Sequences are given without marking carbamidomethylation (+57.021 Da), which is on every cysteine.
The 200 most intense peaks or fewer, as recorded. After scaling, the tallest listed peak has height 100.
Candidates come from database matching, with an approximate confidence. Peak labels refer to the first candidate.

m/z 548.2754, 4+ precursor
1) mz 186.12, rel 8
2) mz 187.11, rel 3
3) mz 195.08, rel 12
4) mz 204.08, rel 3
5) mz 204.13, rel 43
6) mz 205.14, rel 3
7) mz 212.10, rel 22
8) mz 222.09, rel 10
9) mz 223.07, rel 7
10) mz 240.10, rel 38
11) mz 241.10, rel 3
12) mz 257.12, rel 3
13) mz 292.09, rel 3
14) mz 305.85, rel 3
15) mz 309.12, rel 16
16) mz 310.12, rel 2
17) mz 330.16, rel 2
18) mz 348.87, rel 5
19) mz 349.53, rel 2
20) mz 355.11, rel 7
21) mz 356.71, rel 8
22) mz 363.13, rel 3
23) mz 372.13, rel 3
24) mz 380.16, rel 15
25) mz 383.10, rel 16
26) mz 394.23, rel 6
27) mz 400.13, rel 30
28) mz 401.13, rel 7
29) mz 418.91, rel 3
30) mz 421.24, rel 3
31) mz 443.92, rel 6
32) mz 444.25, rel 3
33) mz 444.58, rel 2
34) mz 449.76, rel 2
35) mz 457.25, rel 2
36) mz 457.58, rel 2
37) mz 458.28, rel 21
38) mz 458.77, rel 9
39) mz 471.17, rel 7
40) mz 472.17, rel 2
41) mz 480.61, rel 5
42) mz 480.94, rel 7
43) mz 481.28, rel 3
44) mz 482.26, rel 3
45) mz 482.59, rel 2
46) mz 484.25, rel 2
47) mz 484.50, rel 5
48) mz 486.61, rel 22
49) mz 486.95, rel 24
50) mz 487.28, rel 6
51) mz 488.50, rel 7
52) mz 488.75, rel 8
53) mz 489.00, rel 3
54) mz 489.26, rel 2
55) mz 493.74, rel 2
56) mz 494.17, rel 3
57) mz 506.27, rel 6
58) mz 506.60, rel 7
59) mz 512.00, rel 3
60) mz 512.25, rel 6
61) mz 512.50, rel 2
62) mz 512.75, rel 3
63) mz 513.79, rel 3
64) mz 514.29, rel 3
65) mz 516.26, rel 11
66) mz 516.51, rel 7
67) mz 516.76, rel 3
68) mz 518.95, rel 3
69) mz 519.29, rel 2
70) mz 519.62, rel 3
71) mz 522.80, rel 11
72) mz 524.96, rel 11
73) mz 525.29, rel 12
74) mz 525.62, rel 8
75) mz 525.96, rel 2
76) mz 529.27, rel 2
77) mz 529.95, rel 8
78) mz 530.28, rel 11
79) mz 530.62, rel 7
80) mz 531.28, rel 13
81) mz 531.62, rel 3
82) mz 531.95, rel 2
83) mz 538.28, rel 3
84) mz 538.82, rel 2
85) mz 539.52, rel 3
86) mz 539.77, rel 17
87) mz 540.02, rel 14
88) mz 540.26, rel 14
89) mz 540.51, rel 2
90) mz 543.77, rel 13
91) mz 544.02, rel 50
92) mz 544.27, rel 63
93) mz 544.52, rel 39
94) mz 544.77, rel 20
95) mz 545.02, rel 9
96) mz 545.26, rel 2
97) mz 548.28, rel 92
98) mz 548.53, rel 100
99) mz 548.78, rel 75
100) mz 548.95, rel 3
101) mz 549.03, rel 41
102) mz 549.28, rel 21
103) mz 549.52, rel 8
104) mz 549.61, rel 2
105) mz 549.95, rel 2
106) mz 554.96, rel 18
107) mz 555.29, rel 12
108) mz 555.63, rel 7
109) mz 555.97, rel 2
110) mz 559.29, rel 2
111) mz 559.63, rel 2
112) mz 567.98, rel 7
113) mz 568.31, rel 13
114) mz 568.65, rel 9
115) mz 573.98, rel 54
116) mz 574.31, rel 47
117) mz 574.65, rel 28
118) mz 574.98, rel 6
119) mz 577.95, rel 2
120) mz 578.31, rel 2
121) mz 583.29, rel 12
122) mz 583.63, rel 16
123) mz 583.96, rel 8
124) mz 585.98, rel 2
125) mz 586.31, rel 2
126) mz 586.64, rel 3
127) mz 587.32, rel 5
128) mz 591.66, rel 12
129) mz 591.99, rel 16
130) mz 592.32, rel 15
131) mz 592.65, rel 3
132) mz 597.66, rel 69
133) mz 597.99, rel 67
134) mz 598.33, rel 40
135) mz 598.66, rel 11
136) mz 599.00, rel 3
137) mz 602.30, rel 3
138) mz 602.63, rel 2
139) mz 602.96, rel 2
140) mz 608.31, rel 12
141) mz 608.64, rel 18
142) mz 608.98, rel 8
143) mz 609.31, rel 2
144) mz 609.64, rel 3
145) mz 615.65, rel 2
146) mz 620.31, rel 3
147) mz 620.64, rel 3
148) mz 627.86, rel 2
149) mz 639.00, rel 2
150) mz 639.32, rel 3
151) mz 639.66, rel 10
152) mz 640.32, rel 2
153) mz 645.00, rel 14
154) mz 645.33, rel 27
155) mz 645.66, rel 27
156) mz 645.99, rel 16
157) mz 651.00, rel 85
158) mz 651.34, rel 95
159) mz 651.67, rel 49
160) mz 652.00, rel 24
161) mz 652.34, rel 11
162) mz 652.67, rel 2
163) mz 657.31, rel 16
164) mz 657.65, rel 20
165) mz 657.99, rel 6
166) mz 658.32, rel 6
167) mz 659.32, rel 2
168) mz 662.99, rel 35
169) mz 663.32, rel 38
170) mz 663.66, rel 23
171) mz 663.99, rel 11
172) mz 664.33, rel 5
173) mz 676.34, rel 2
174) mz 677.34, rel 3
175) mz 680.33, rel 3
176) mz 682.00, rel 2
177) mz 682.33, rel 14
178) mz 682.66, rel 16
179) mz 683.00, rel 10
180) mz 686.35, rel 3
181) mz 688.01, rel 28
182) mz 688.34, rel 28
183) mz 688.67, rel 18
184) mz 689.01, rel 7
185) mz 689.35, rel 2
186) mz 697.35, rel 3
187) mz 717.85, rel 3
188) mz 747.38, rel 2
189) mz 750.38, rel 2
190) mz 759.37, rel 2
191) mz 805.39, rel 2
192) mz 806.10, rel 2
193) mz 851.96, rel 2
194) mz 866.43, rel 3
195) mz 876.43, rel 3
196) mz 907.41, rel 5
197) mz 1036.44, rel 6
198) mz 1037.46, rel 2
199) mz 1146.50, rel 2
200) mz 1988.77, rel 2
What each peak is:
m/z 204.13: y2+ +GK
m/z 458.28: y8++
m/z 305.85: y8+++
m/z 522.80: y9++ +E
m/z 348.87: y9+++
m/z 587.32: y10++ +E
m/z 486.61: y12+++ +RK
m/z 524.96: y13+++ +D
m/z 573.98: y14+++ +F
m/z 597.66: y15+++ +A
m/z 651.00: y16+++ +C
m/z 488.50: y16++++
m/z 240.10: b2+ +[Gln->pyro-Glu]-QQ
m/z 400.13: b3+ +C
m/z 471.17: b4+ +A
m/z 1146.50: b9+
m/z 662.99: b16+++
m/z 682.00: b17+++ +G
m/z 186.12: y2-H2O+
m/z 187.11: y2-NH3+
m/z 449.76: y8-NH3++
m/z 513.79: y9-H2O++
m/z 514.29: y9-NH3++
m/z 578.31: y10-H2O++
m/z 851.96: y14-NH3++
m/z 222.09: b2-H2O+
m/z 223.07: b2-NH3+
m/z 383.10: b3-NH3+
m/z 212.10: a2+
m/z 372.13: a3+
m/z 543.77: precursor-H2O++++
m/z 544.02: precursor-NH3++++
m/z 548.28: precursor++++
m/z 494.17: internal CAFD
m/z 529.27: internal DRKE
m/z 205.14: y2+ iso1
m/z 241.10: b2+ iso1
m/z 401.13: b3+ iso1
m/z 472.17: b4+ iso1
m/z 486.95: y12+++ iso1
m/z 487.28: y12+++ iso2
m/z 488.75: y16++++ iso1
m/z 489.00: y16++++ iso2
m/z 489.26: y16++++ iso3
m/z 525.29: y13+++ iso1
m/z 525.62: y13+++ iso2
m/z 525.96: y13+++ iso3
m/z 544.27: precursor-NH3++++ iso1
m/z 544.52: precursor-NH3++++ iso2
m/z 544.77: precursor-NH3++++ iso3
m/z 548.53: precursor++++ iso1
m/z 548.78: precursor++++ iso2
m/z 549.03: precursor++++ iso3
m/z 574.31: y14+++ iso1
m/z 574.65: y14+++ iso2
m/z 574.98: y14+++ iso3
m/z 597.99: y15+++ iso1
m/z 598.33: y15+++ iso2
m/z 598.66: y15+++ iso3
m/z 651.34: y16+++ iso1
m/z 651.67: y16+++ iso2
m/z 652.00: y16+++ iso3
m/z 663.32: b16+++ iso1
m/z 663.66: b16+++ iso2
m/z 663.99: b16+++ iso3
Rank 1: [Gln->pyro-Glu]-QQCAFDRKEEGRRKVDGK
Match probability: 99%
Mods: cyclisation to pyroglutamate on the N-terminus
Error: -1.6 ppm
Source protein: Protein FAM76B (FAM76B, Q5HYJ3)
Protein positions: 108-125
Measured neutral mass: 2189.072 Da
Order not fixed by the main ion series: Q1-Q2, R7-K8, G11-D16

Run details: This one is from Homo sapiens. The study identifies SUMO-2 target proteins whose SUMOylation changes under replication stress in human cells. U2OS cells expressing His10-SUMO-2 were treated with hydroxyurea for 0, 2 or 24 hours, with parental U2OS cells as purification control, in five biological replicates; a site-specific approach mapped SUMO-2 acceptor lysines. Conditions of this sample: strain: U2OS; treatment: hydroxyurea; time: 24 h; extract: His10-SUMO-2 conjugate purification (denaturing). The protease used was trypsin. Which fragmentation method? HCD.